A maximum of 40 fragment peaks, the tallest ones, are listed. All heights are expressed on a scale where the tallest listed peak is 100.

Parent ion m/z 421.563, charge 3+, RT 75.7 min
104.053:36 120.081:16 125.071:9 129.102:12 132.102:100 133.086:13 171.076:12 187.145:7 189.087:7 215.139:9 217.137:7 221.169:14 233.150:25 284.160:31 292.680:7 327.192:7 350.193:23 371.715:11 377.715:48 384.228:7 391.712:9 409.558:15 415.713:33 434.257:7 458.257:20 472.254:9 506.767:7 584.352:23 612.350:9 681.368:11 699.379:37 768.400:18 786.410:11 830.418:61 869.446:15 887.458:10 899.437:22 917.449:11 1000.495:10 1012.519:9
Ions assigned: 132.102: y1 +L, 233.150: y2 +T, 584.352: b5, 292.680: b5^2, 699.379: b6 +D, 350.193: b6^2, 830.418: b7 +M, 415.713: b7^2, 472.254: b8^2 +I, 215.139: y2-H2O, 681.368: b6-H2O, 1012.519: b9-H2O, 506.767: b9-H2O^2, 171.076: ST-H2O internal, 189.087: ST internal, 104.053: immonium M
Peptide: RKALDDMISTL
Conf.: almost certain
Also possible: none
Calculated monoisotopic mass: 1261.6700 Da
Intensity explained: 55%
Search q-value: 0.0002
Observed mass: 1261.667 Da

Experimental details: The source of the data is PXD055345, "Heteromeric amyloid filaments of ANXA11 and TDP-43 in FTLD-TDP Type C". This one is from Homo sapiens. Sample conditions: material: prefrontal cortex, sarkosyl-insoluble filament extract; clinical group: FTLD-TDP type C; extract: sarkosyl-insoluble, chymotrypsin digest; fraction: 3. Peptides were generated by digestion with chymotrypsin. The instrument in this experiment was Q Exactive Plus; ions were fragmented by HCD.